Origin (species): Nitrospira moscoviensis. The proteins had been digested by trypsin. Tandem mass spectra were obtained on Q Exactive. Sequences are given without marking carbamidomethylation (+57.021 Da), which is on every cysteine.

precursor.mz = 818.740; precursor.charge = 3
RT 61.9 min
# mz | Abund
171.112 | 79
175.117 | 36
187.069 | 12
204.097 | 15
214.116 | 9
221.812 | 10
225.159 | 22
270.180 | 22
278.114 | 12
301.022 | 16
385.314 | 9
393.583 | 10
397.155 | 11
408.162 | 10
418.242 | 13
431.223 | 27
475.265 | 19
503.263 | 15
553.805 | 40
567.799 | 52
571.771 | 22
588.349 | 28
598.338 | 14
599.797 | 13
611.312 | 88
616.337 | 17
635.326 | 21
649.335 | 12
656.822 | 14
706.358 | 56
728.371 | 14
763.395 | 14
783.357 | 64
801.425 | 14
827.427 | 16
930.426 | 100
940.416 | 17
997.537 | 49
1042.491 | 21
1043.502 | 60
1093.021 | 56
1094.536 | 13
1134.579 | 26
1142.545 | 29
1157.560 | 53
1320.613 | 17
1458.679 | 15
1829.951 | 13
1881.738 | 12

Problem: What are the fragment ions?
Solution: {"y(1) +R": 175.117, "y(5)": 611.312, "y(7) +GD": 783.357, "y(8) +F": 930.426, "y(9) +I": 1043.502, "y(10) +N": 1157.560, "y(11) +Y": 1320.613, "y(18)(2+)": 1042.491, "y(19)(2+) +T": 1093.021, "y(20)(2+) +V": 1142.545, "b(2) +VA": 171.112, "b(3) +V": 270.180, "b(10)": 997.537, "b(11) +H": 1134.579, "b(11)(2+)": 567.799, "b(12)(2+) +Y": 649.335, "b(13)(2+) +N": 706.358, "b(15)-18(2+)": 827.427, "DA internal": 187.069, "YN internal": 278.114}

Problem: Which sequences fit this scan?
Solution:
1) VAVTGGIRQDHYNIFGDATTYR | 99%

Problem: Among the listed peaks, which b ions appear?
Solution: b2, b3, b10, b11, b12 and b13.

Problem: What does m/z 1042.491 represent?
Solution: m/z 1042.491 represents y(18)(2+), namely the last 18 residues (GGIRQDHYNIFGDATTYR), charge 2+.

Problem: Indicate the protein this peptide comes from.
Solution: Putative Vitamin B12 transporter BtuB (NITMOv2_1830, A0A0K2GBC1), residues 413 to 434.